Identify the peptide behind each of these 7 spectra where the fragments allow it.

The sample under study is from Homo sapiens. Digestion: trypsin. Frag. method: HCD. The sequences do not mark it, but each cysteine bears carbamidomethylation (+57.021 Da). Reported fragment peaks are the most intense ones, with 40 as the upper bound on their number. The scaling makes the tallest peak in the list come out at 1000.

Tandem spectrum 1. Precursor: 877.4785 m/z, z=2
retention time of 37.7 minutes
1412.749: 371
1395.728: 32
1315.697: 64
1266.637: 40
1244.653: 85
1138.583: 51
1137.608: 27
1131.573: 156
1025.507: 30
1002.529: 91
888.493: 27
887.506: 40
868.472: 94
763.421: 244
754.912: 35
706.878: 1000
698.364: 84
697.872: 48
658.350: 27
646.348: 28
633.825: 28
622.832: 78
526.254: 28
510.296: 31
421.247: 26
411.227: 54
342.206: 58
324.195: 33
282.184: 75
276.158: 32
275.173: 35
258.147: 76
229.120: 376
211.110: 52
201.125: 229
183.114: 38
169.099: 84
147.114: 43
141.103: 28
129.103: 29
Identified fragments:
  147.114 y1
  276.158 y2
  646.348 y5
  888.493 y7
  1002.529 y8
  1131.573 y9
  1244.653 y10
  622.832 y10^2+
  1315.697 y11
  658.350 y11^2+
  1412.749 y12
  706.878 y12^2+
  763.421 y13^2+
  229.120 b2
  342.206 b3
  510.296 b5
  129.103 y1-H2O
  258.147 y2-H2O
  1395.728 y12-NH3
  697.872 y12-H2O^2+
  698.364 y12-NH3^2+
  754.912 y13-NH3^2+
  211.110 b2-H2O
  324.195 b3-H2O
  421.247 b4-H2O
  201.125 a2
  868.472 p-H2O^2+
  141.103 internal PA-CO
  169.099 internal PA
  282.184 internal LPA
  411.227 internal PALE
Putative peptide: EVLPALENNKEQIQ[+0.9840]K
Confidence: about even, 55%
Not ruled out: EVLPALENNKEQ[+0.9840]IQK [less likely, 30%]; EVLPALEN[+0.9840]NKEQIQK [less likely, 5%]

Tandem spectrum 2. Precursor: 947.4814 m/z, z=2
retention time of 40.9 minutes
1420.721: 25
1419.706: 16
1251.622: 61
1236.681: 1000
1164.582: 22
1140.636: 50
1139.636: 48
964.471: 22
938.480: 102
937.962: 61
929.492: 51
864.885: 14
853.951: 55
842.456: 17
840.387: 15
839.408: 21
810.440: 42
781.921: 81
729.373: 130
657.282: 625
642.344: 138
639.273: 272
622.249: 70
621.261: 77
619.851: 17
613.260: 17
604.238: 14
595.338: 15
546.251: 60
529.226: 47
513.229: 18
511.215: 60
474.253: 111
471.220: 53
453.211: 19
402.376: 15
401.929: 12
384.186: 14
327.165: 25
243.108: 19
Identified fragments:
  474.253 y4
  642.344 y6
  729.373 y7
  842.456 y8
  929.492 y9
  1139.636 y11
  1236.681 y12
  781.921 y15^2+
  810.440 y16^2+
  853.951 y17^2+
  529.226 b6
  657.282 b7
  964.471 b10
  1164.582 b12
  1251.622 b13
  1419.706 b15
  511.215 b6-H2O
  639.273 b7-H2O
  937.962 p-H2O^2+
  938.480 p-NH3^2+
  327.165 internal PTQ
  384.186 internal GPTQ
  1140.636 y11 isotope
  1420.721 b15 isotope
Putative peptide: ADSGPTQPPLSLSPAPETK selected as M+1
Confidence: highly likely, 90%
Calculated monoisotopic mass: 1891.9527 Da

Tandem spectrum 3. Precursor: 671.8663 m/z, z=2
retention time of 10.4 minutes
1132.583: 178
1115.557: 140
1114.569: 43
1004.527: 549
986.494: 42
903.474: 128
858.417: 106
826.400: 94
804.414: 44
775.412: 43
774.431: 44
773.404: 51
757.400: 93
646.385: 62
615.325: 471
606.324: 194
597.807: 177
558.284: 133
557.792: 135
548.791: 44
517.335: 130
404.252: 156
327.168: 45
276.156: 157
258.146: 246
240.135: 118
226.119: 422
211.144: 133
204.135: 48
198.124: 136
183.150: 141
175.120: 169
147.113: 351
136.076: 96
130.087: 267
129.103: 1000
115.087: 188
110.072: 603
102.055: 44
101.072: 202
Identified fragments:
  147.113 y1
  276.156 y2
  404.252 y3
  517.335 y4
  646.385 y5
  774.431 y6
  903.474 y7
  1004.527 y8
  1132.583 y9
  615.325 y10^2+
  211.144 b2
  826.400 b7
  129.103 y1-H2O
  130.087 y1-NH3
  258.146 y2-H2O
  757.400 y6-NH3
  1114.569 y9-H2O
  1115.557 y9-NH3
  557.792 y9-H2O^2+
  558.284 y9-NH3^2+
  606.324 y10-H2O^2+
  183.150 a2
  198.124 internal PQ-CO
  226.119 internal PQ
  327.168 internal PQT
  101.072 immonium Q
  102.055 immonium E
Putative peptide: LPQTEQELKEK
Confidence: almost certain, 99%
Calculated monoisotopic mass: 1341.7140 Da

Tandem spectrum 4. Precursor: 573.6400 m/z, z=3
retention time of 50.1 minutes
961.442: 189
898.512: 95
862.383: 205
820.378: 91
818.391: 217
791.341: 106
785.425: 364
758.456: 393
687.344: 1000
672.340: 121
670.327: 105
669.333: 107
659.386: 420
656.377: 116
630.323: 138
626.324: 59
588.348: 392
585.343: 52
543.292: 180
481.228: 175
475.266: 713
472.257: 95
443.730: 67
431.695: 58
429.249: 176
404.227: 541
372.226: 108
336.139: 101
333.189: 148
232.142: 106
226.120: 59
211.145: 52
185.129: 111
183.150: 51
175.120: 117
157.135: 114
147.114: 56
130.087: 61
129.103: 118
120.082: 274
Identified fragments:
  175.120 y1
  232.142 y2
  333.189 y3
  404.227 y4
  475.266 y5
  588.348 y6
  659.386 y7
  758.456 y8
  336.139 b3
  791.341 b7
  862.383 b8
  961.442 b9
  785.425 y16-H2O^2+
  157.135 internal AL-CO
  185.129 internal AL
  120.082 immonium F
Putative peptide: MGFPTEQAVVALAATGR
Confidence: highly likely, 90%
Calculated monoisotopic mass: 1717.8821 Da
Probable co-eluting peptide: LPLGGFAELMGSNGPQK (3+), giving y1 147.114, b2 211.145, y3 372.226, y4 429.249, y5 543.292, b6 585.343, y6 630.323, b7 656.377, y7 687.344, y8 818.391, b9 898.512

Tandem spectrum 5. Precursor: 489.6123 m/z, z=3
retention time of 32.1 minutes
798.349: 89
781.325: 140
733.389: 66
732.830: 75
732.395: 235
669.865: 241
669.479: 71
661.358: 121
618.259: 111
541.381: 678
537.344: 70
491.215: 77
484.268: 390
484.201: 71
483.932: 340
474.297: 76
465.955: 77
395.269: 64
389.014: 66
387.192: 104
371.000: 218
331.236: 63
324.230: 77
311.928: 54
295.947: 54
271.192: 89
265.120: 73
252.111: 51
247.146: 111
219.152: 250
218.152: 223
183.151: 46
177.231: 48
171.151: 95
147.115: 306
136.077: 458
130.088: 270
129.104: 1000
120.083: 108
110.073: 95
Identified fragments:
  147.115 y1
  218.152 y2
  331.236 y3
  541.381 y5
  271.192 y5^2+
  669.479 y6
  669.865 y11^2+
  129.104 y1-H2O
  130.088 y1-NH3
  661.358 y11-NH3^2+
  324.230 internal PLL
  395.269 internal PLLA
  136.077 immonium Y
Putative peptide: KYN[+0.9840]DIYKPLLAK
Confidence: highly likely, 85%
Calculated monoisotopic mass: 1465.8181 Da

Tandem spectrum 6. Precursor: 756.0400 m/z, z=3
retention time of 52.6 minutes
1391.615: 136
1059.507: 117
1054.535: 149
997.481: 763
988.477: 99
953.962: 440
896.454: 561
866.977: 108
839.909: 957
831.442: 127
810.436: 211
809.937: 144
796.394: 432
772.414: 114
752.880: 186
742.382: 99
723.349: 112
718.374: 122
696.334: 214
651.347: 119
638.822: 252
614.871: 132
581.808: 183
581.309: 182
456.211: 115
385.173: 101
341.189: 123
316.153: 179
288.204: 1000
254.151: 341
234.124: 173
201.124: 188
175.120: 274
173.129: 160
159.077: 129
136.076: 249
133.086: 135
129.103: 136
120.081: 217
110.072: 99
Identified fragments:
  581.808 y10^2+
  1054.535 y19^2+
  159.077 b2
  129.103 y1-H2O
  254.151 b3-H2O
  456.211 b5-H2O
Putative peptide: ASLSDLSSLDDVEGM[+15.9949]SVRQLK
Confidence: about even, 60%

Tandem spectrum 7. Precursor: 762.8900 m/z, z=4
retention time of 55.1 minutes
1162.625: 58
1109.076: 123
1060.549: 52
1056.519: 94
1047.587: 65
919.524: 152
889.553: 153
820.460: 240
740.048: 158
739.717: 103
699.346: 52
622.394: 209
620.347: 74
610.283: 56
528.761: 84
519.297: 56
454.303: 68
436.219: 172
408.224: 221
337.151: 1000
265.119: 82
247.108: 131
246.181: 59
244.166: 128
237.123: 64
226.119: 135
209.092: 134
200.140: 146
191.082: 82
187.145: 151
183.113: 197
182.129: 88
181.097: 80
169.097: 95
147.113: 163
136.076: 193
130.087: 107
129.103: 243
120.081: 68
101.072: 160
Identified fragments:
  147.113 y1
  246.181 y2
  519.297 y4
  620.347 y5
  820.460 y7
  919.524 y8
  1047.587 y9
  1060.549 y18^2+
  1109.076 y19^2+
  739.717 y19^3+
  129.103 y1-H2O
  130.087 y1-NH3
  209.092 b2-H2O
  337.151 b3-H2O
  436.219 b4-H2O
  1056.519 b18-NH3^2+
  226.119 internal PQ
  237.123 internal YT-CO
  247.108 internal YT-H2O
  265.119 internal YT
  101.072 immonium Q
  136.076 immonium Y
  740.048 y19^3+ isotope
Putative peptide: EPQVYTLPPSREEMTKNQVSLTCLVK selected as M+1
Confidence: about even, 50%
Not ruled out: EPQVYTLPPSREEMTKN[+0.9840]QVSLTCLVK [less likely, 30%]; EPQ[+0.9840]VYTLPPSREEMTKNQVSLTCLVK [less likely, 5%]